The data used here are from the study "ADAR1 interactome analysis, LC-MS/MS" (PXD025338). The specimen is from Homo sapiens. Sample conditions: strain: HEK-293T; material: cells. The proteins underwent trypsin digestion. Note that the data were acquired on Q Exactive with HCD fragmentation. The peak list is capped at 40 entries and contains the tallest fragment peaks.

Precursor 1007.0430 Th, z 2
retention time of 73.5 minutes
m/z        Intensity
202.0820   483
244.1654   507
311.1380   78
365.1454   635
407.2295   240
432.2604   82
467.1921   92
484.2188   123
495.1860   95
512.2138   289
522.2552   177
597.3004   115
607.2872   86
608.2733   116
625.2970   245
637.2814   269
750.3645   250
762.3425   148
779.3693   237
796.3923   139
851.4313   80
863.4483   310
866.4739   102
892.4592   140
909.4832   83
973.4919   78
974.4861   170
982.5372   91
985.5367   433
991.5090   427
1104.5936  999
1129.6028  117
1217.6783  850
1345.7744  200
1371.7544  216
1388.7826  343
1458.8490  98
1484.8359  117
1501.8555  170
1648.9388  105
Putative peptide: SNYFLK[+43.0058]IIQLLDDYPK, 0.90
PTMs: carbamylation on K6
Chemical formula: C95H145N21O27
Calculated mass: 2012.0619 Da
Precursor error: +4.8 ppm
Bond coverage: 13 of 15
Neutral mass: 2012.071 Da
Order not shown by the fragments: S1-N2, P15-K16
Peak annotations: y9 = 1104.59 | y10 = 1217.68 | b3 = 365.15 | y2 = 244.17 | b2 = 202.08 | y8 = 991.51 | y11 = 1388.78 | y7 = 863.45 | b4 = 512.21 | y5 = 637.28 | y6 = 750.36 | b5 = 625.30 | y3 = 407.23 | b6-NH3 = 779.37 | y11-NH3 = 1371.75 | y4 = 522.26 | y8-NH3 = 974.49 | y12 = 1501.86 | b7-NH3 = 892.46 | b6 = 796.39 | a4 = 484.22 | y12-NH3 = 1484.84 | b5-NH3 = 608.27 | a5 = 597.30 | y13 = 1648.94 | b4-NH3 = 495.19 | b5-H2O = 607.29 | b7 = 909.48 | internal FLK[+43.0058] = 432.26 | internal YF = 311.14 | y8-H2O = 973.49